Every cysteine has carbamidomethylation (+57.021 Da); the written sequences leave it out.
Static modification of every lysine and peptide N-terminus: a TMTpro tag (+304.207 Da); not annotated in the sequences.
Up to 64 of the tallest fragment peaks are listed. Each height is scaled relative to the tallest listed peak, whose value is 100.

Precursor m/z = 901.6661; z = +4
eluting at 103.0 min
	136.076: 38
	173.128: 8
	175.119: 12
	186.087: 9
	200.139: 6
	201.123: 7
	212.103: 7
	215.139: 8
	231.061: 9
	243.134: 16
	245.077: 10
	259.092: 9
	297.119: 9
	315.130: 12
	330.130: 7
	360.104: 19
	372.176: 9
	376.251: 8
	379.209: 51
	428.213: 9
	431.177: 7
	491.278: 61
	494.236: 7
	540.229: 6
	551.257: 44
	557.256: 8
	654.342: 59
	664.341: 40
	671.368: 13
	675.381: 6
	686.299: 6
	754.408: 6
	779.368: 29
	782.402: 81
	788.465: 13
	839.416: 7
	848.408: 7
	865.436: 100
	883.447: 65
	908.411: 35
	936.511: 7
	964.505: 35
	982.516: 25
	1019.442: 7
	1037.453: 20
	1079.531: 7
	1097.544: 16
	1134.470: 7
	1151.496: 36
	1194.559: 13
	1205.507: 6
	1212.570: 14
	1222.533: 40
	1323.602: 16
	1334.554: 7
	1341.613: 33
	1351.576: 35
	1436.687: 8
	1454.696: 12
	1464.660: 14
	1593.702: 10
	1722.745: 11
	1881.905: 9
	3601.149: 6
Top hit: ADYQTVDDEIEANIEEIEANEEDIGDGFR
Confidence in the match: high
Runners-up: nothing close
Formula: C146[13C]7H232N36[15N]2O62 | Calculated mass: 3602.6345 Da | Mass error: +0.2 ppm | Protein match: Calpain-2 catalytic subunit (Capn2, Q07009) | Location: 507-535 | Order not shown by the fragments: E11-I14, G27-F28
Interpreted peaks: 175.119 (y1) | 379.209 (y3) | 494.236 (y4) | 551.257 (y5) | 664.341 (y6) | 779.368 (y7) | 908.411 (y8) | 1037.453 (y9) | 1151.496 (y10) | 1222.533 (y11) | 1351.576 (y12) | 1464.660 (y13) | 1593.702 (y14) | 1722.745 (y15) | 376.251 (b1) | 491.278 (b2) | 654.342 (b3) | 782.402 (b4) | 883.447 (b5) | 982.516 (b6) | 1097.544 (b7) | 1212.570 (b8) | 1341.613 (b9) | 1454.696 (b10) | 1881.905 (b14) | 1019.442 (y9-H2O) | 1134.470 (y10-NH3) | 1205.507 (y11-NH3) | 1334.554 (y12-NH3) | 865.436 (b5-H2O) | 964.505 (b6-H2O) | 1079.531 (b7-H2O) | 1194.559 (b8-H2O) | 1323.602 (b9-H2O) | 1436.687 (b10-H2O) | 754.408 (a4) | 173.128 (int. TV-CO) | 186.087 (int. AN) | 201.123 (int. TV) | 215.139 (int. EI-CO) | 231.061 (int. DD) | 243.134 (int. EI) | 245.077 (int. DE) | 259.092 (int. EE) | 297.119 (int. EAN-H2O) | 315.130 (int. EAN) | 330.130 (int. VDD) | 360.104 (int. DDE) | 372.176 (int. EIE) | 428.213 (int. IEAN) | 431.177 (int. TVDD) | 136.076 (immonium Y)

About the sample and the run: Taxonomy: Rattus norvegicus. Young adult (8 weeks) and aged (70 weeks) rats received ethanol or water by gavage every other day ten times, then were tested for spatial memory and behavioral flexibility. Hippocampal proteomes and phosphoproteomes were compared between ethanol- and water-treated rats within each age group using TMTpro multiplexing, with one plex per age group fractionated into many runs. Sample details: material: hippocampus; time: aged (70 weeks old at start); tmt mix: ethanol gavage and water gavage rats; fraction: 21. Protein digestion was performed with trypsin. The measurements were made on Q Exactive HF.